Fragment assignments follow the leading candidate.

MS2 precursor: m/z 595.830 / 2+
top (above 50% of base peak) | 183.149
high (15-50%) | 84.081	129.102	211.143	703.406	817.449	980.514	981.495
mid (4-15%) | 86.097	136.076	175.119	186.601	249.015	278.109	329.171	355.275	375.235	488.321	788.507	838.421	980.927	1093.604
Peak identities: {"y1 +R": 175.119, "y3 +VT": 375.235, "y4 +L": 488.321, "y6 +SQ": 703.406, "y7 +N": 817.449, "y8 +Y": 980.514, "y9 +L": 1093.604, "b2 +PL": 211.143, "a2": 183.149, "immonium L/I": 86.097, "immonium Y": 136.076}
Match: PLYNSQLVTR (very high, 99%)
Mods: none | Elemental formula: C53H87N15O16 | Cleavages seen: 7 of 9 | Precursor neutral mass: 1189.645 Da | Specificity: one end was not made by the enzyme | Residues the ladder does not order: S5-Q6, V8-T9

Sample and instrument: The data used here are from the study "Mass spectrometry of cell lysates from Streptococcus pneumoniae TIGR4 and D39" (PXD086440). Species listed for the study: Streptococcus pneumoniae TIGR4 and Streptococcus pneumoniae D39. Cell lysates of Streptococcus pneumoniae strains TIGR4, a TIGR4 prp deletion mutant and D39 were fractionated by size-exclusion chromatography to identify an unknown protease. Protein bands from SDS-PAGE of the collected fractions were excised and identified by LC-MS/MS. Sample conditions: strain: D39; genotype: wild type; material: cell lysate; extract: size-exclusion fractions 4-5, >10 kDa, SDS-PAGE band. Digestion was done with trypsin. Setup: Q Exactive HF, HCD.